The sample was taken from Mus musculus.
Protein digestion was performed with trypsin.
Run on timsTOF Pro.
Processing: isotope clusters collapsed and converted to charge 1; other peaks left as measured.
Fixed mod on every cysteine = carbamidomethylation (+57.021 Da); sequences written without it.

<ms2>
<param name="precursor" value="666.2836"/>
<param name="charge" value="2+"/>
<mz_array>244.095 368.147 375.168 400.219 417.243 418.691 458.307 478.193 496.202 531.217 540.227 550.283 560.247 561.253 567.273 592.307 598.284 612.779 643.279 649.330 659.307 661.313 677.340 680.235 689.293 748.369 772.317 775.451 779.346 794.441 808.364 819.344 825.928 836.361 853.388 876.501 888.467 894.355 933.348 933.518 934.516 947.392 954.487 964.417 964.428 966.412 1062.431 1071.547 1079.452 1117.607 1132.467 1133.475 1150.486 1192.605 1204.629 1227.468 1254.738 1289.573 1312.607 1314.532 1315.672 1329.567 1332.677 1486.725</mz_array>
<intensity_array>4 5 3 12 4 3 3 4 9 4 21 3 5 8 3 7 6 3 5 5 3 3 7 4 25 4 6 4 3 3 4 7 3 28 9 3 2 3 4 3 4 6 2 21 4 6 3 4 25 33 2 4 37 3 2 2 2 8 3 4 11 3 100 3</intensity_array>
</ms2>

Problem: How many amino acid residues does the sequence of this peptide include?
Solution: 10 amino acid residues.

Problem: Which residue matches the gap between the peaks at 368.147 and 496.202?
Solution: A residue mass of 128.059, that of glutamine (Q), matches the observed gap of 128.055.

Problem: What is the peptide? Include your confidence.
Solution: GQK(hib)CEFQDAY, 90%

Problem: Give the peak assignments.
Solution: y3 (368.147), y4 (496.202), y5 (643.279), y6 (772.317), b3 (400.219), b4 (560.247), b5 (689.293), b6 (836.361), b6²⁺ (418.691), b7 (964.417), b8 (1079.452), b8²⁺ (540.227), b9 (1150.486), y4-H2O (478.193), b6-NH3 (819.344), b7-NH3 (947.392), b8-NH3 (1062.431), b8-H2O²⁺ (531.217), b9-H2O (1132.467), b9-NH3 (1133.475), a6 (808.364), internal-QD (244.095), internal-K(hib)C (375.168)